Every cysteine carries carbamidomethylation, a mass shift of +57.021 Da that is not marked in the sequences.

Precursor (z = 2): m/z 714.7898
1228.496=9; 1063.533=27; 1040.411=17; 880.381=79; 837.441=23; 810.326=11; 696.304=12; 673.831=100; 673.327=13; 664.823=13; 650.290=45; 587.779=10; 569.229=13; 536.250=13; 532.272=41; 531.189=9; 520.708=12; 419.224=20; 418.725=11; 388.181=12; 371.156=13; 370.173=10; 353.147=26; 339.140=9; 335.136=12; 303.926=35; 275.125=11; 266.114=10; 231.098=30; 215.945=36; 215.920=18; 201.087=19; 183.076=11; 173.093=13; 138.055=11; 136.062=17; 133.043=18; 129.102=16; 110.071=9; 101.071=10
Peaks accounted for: 231.10 y2 +PD, 569.23 y5 +SHN, 880.38 y8 +PDV, 1040.41 y9 +C, 520.71 y9++, 1228.50 y11 +ST, 201.09 b2 +EA, 650.29 y6-H2O, 183.08 b2-H2O, 371.16 b4-H2O, 531.19 b5-H2O, 173.09 a2, 339.14 int(SHN), 536.25 int(PDVSH), 110.07 imm. H, 133.04 imm. C(cam)
Leading candidate: EASTCPDVSHNPD
Estimated confidence: 0.90
Mods: only the fixed ones; Elemental formula: C56H85N17O25S; Calculated monoisotopic mass: 1427.5623 Da; Precursor error: +1.9 ppm; Intensity explained: 39%; Bond coverage: 5 of 12; Source protein: Mucin-2 (Muc2, Q80Z19); Protein positions: 1021-1033; Specificity: one end was not made by the enzyme; Stretches of unproven order: E1-A2, S3-T4, P6-V8, S9-N11, P12-D13

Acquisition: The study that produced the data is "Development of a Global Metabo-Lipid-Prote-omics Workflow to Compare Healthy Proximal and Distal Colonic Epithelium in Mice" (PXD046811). In terms of species, the sample is from Mus musculus. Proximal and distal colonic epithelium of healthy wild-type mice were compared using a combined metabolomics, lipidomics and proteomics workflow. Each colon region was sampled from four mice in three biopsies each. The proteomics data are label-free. The sample: genotype: wild type; health: healthy. Cleavage enzyme: trypsin. Acquisition: HCD on Q Exactive HF-X.